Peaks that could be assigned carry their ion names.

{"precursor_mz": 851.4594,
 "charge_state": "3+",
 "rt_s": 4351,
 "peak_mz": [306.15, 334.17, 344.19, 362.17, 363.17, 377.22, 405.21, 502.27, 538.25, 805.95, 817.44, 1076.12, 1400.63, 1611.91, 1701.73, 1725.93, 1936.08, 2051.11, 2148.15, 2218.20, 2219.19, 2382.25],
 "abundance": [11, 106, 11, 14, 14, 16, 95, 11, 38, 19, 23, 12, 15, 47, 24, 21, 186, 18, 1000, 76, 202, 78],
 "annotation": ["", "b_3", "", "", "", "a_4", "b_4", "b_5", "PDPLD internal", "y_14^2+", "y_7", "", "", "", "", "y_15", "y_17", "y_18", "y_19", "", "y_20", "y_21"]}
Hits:
- AVYAPDPLDPTQQILIEEGQKVK, probability 0.90
Mods: none; Mass error: +1.2 ppm; Explained intensity: 89%; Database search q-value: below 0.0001; Protein match: DUF3078 domain-containing protein (Fjoh_1522, A5FJS1); Position in protein: 205-227; Measured neutral mass: 2551.356 Da; Residues the ladder does not order: A1-V2, P7-L8, P10-I16, E17-K23

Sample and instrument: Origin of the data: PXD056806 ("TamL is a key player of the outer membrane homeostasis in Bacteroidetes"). In terms of species, the sample is from Flavobacterium johnsoniae. Conditions of this sample: medium: CYE medium. The proteins had been digested by trypsin. The peptides were measured on timsTOF Pro.